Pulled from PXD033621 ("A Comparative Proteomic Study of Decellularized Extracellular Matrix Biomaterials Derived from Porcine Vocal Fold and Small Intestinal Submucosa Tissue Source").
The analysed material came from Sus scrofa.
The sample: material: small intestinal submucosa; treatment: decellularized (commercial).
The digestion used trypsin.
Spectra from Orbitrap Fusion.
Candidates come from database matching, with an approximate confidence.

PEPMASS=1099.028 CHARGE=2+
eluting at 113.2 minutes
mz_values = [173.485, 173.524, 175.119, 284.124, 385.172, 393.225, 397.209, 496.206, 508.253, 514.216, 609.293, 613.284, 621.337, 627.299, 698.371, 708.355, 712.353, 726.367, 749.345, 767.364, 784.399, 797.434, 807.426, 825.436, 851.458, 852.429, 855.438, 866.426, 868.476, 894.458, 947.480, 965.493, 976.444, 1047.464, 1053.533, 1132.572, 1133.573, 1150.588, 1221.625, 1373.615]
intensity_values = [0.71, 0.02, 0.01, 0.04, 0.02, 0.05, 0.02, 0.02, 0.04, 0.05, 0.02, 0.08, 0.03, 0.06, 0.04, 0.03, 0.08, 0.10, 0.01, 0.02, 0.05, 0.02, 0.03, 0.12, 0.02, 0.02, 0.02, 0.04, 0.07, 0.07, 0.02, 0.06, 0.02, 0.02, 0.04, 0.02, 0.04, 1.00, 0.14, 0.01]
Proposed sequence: LPADTEVVC(+47.98)APPTAYIDFAR, 90%
PTMs: trioxidation on C9 | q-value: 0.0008 | Observed mass: 2196.041 Da
Matched peaks: 1150.588 y10 | 1221.625 y11 | 825.436 b8 | 726.367 b7 | 613.284 int. PADTEV | 627.299 b6 | 514.216 int. PADTE | 393.225 y3 | 784.399 y6 | 698.371 a7 | 1053.533 y9 | 508.253 y4 | 284.124 int. PAD | 1133.573 y10-NH3 | 708.355 b7-H2O | 807.426 b8-H2O | 621.337 y5 | 397.209 b4 | 1047.464 b10 | 855.438 y7 | 385.172 int. PADT | 1132.572 y10-H2O | 609.293 b6-H2O | 175.119 y1